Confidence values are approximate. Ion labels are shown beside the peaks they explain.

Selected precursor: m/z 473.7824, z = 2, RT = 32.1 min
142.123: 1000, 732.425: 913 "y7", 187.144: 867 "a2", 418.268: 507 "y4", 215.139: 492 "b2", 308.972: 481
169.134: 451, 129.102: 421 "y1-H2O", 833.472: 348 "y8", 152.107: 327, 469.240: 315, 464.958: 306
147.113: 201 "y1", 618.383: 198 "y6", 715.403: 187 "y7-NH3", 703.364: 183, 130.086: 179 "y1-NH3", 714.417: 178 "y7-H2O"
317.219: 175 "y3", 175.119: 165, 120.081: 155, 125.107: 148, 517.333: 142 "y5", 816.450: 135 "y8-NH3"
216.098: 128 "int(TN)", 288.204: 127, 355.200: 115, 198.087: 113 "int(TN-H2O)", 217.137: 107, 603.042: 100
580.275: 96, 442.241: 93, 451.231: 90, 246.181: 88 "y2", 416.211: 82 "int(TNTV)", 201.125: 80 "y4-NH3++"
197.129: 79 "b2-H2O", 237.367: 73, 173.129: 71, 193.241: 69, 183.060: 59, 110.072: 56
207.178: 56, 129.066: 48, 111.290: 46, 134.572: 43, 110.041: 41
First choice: LTNTVTAVK (very strong)
Modified residues: none
Formula: C41H75N11O14
Precursor mass error: +0.8 ppm
Share of listed intensity explained: 53%
Protein: 2-hydroxyacyl-CoA lyase 2 (ILVBL, A1L0T0)
Residues: 126-134
Order not shown by the fragments: none

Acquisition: The sample was sourced from Homo sapiens. Precursors were fragmented using HCD.